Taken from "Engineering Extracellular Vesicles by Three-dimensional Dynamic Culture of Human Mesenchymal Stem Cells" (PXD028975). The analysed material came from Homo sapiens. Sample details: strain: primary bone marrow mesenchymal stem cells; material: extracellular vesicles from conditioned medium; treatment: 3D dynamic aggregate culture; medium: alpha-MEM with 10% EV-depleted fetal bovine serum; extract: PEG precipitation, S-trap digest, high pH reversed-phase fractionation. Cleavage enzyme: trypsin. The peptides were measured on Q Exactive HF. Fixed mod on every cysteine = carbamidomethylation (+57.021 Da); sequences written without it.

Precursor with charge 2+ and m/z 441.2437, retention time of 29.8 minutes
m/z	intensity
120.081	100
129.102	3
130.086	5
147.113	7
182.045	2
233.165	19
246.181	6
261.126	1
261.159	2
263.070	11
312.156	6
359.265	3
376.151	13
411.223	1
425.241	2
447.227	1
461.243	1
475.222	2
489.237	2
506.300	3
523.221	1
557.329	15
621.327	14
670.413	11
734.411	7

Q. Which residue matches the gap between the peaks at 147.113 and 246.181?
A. The residue matching the gap of 99.068 is valine (V), residue mass 99.068.

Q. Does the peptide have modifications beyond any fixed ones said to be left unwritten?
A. Yes. Modification list: oxidation on M2.

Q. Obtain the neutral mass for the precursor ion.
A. 880.473 Da; that is (m/z − 1.00728) times 2.

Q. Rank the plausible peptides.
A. DM(+15.99)IFIVK (90%)

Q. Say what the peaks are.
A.
mz,ion
147.11,y1
246.18,y2
359.27,y3
263.07,b2
376.15,b3
523.22,b4
129.10,y1-H2O
130.09,y1-NH3
312.16,b3-CH4SO
233.17,int. IF-CO
261.13,int. M(+15.99)I
261.16,int. IF
120.08,F immonium

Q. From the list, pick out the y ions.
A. y1, y2 and y3.

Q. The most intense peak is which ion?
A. Peak at m/z 120.081, assigned F immonium: the immonium ion of phenylalanine.

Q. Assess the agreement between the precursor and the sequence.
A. Compared with the calculated m/z (441.2437), the error amounts to 0.0 ppm.

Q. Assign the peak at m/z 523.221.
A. You are looking at b4 at m/z 523.221, which corresponds to the first 4 residues (DMIF), charge 1+.